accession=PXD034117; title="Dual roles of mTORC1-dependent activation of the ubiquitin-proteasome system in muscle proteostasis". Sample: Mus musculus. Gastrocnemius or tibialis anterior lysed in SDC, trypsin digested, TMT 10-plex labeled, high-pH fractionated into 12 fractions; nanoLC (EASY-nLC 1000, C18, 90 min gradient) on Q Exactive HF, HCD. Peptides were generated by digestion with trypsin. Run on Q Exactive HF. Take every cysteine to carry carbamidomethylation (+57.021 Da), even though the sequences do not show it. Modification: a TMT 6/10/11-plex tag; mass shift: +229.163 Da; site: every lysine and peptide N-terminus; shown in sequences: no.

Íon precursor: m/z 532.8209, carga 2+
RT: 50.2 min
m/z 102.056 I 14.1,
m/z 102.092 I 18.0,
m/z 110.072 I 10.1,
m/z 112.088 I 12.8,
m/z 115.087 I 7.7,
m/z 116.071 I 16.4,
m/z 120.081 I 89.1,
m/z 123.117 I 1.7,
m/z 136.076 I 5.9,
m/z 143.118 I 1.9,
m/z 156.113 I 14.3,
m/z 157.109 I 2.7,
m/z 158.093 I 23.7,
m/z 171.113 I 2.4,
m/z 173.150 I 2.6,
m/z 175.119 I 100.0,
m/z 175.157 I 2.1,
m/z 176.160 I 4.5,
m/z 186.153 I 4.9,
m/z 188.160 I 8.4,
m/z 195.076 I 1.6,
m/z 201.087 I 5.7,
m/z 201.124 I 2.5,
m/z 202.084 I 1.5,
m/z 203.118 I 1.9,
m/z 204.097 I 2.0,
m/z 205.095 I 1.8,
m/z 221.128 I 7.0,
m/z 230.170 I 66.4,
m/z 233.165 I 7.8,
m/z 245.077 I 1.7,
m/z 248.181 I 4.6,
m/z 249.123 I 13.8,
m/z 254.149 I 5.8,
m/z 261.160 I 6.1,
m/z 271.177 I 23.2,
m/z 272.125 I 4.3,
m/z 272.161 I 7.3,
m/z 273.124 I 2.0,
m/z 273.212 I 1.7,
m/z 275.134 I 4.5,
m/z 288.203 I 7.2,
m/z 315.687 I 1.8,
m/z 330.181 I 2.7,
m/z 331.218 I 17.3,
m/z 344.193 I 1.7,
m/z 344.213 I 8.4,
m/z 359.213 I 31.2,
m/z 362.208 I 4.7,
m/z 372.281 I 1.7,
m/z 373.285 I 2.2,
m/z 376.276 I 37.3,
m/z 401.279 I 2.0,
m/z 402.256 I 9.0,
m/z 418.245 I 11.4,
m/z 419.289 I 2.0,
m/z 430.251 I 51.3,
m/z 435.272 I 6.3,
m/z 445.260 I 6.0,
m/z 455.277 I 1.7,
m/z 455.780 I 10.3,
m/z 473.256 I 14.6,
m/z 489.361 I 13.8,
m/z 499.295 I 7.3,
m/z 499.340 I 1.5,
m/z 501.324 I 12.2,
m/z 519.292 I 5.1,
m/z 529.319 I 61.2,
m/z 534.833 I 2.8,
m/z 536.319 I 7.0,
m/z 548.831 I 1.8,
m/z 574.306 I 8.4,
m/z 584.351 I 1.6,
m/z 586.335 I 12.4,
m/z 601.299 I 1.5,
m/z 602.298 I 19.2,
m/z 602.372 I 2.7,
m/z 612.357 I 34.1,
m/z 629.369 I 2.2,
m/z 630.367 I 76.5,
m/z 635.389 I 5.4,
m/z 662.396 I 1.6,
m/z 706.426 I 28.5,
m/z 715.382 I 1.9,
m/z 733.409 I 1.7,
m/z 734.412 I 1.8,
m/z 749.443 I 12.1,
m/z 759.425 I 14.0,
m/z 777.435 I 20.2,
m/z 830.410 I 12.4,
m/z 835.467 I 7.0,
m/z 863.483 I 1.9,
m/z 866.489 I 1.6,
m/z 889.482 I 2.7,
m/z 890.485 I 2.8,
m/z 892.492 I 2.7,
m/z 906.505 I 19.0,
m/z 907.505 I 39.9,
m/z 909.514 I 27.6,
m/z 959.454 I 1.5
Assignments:
y1	175.119
y2	288.203
y3	435.272
y4	536.319
y5	635.389
y6	706.426
b1	359.213
b2	430.251
b3	529.319
b4	630.367
b5	777.435
y1-H2O	157.109
y1-NH3	158.093
y2-NH3	271.177
y3-NH3	418.245
y4-NH3	519.292
b4-H2O	612.357
b5-H2O	759.425
a1	331.218
a2	402.256
a3	501.324
a4	602.372
a5	749.443
internal-AV-CO	143.118
internal-AV	171.113
internal-VT	201.124
internal-TF-CO	221.128
internal-FL-CO	233.165
internal-TF	249.123
internal-AVT-H2O	254.149
internal-FL	261.160
internal-AVT	272.161
internal-TFL	362.208
imm E	102.056
imm R-NH3	112.088
imm F	120.081
cleaved tag	230.170
Likeliest peptide: EAVTFLR
ID confidence: secure
Molecular formula: C46[13C]4H82N11[15N]O13
Theoretical neutral mass: 1063.6229 Da
Protein match: Dihydrolipoyllysine-residue succinyltransferase component of 2-oxoglutarate dehydrogenase complex, mitochondrial (Dlst, Q9D2G2)
Location: 432-438
Measured neutral mass: 1063.627 Da
Further peaks fit a co-eluting peptide: NEEIDEM(+15.99)IK (3+), giving y1 376.276, b2 473.256, y2 489.361, b3 602.298, b4 715.382, b5 830.410, b6 959.454